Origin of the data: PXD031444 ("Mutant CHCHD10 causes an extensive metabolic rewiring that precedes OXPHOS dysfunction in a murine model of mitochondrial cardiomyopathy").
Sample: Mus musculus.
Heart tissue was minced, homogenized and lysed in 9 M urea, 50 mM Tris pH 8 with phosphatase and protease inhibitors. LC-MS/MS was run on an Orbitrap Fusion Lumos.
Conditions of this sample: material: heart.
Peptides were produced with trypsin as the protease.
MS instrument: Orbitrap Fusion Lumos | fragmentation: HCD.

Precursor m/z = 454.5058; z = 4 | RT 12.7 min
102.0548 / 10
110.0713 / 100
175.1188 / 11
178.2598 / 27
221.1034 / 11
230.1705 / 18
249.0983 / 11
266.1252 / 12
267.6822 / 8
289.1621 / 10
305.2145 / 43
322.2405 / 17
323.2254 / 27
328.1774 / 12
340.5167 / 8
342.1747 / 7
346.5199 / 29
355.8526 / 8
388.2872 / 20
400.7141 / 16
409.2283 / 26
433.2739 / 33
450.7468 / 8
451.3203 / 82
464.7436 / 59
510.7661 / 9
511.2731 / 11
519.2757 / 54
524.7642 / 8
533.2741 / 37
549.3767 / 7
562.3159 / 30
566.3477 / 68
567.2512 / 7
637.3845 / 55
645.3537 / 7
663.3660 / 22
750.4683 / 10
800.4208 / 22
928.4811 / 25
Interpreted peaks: 451.3203 y1 | 566.3477 y2 | 637.3845 y3 | 750.4683 y4 | 433.2739 b1 | 562.3159 b2 | 663.3660 b3 | 800.4208 b4 | 400.7141 b4++ | 928.4811 b5 | 464.7436 b5++ | 533.2741 b6++ | 355.8526 b6+++ | 645.3537 b3-H2O | 524.7642 b6-NH3++ | 266.1252 internal HQ | 102.0548 imm(E) | 110.0713 imm(H) | 305.2145 whole tag
Ranking:
- (+304.21)-QETHQHLADK(+304.21)	near certain
Formula: C66[13C]14H129N19[15N]4O24
Precursor mass error: +0.5 ppm
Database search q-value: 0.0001
Protein: Small ribosomal subunit protein uS5m (Mrps5, Q99N87)
Location: 358-367
Organism: Mus musculus
Measured neutral mass: 1813.994 Da
Order taken from the database: none